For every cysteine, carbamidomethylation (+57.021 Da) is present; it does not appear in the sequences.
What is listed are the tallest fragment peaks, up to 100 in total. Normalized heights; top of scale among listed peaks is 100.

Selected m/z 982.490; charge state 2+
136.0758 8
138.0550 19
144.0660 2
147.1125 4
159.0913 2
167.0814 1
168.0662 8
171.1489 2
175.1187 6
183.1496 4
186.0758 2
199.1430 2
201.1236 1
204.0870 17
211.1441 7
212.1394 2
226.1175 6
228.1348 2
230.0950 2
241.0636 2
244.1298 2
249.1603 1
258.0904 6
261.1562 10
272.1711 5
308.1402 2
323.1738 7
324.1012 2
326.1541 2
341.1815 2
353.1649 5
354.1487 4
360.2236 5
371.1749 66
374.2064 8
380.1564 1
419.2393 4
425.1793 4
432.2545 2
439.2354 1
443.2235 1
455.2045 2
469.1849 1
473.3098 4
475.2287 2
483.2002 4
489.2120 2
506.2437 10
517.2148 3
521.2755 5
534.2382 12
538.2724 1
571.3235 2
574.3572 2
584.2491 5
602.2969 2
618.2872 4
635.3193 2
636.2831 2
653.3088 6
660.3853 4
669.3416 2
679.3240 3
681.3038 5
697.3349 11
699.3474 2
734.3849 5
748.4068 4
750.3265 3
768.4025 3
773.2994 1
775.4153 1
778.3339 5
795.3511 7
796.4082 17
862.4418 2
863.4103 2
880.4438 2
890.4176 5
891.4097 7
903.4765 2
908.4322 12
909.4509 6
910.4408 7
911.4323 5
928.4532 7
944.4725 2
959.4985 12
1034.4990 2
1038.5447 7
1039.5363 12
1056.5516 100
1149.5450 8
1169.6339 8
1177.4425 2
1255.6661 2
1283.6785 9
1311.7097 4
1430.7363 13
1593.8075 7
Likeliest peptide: CPLYFNLPPQCTLVNK
Confidence in the match: firm
Elemental formula: C89H138N22O24S2
Calculated monoisotopic mass: 1962.9696 Da
Share of listed intensity explained: 66%
From protein: Uncharacterized protein (DPMN_176532, A0A9D4E9N2)
Species: Dreissena polymorpha
Measured neutral mass: 1962.965 Da
Order taken from the database: C1-P2
Marked peaks:
147.11  y1
261.16  y2
360.22  y3
473.31  y4
574.36  y5
734.38  y6
862.44  y7
959.50  y8
1056.55  y9
1169.63  y10
1283.68  y11
1430.74  y12
1593.81  y13
258.09  b2
371.17  b3
534.24  b4
681.30  b5
795.35  b6
908.43  b7
244.13  y2-17
1038.54  y9-18
353.16  b3-18
890.42  b7-18
891.41  b7-17
230.10  a2
506.24  a4
653.31  a5
880.44  a7
183.15  int PL-28
211.14  int PL
226.12  int PQ
228.13  int NL
323.17  int PPQ
374.21  int PLY
425.18  int YFN
483.20  int PPQC
521.28  int PLYF
584.25  int PPQCT
635.32  int PLYFN
697.33  int PPQCTL
699.35  int PQCTLV
748.41  int PLYFNL
136.08  immonium Y

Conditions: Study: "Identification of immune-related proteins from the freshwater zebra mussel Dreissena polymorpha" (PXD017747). The analysed material came from Dreissena polymorpha. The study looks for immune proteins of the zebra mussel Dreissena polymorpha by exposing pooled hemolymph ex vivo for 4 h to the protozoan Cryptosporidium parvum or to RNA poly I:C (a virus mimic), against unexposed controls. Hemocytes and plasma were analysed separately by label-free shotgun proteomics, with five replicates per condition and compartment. The sample was digested using trypsin. What were the spectra measured on? Q Exactive HF.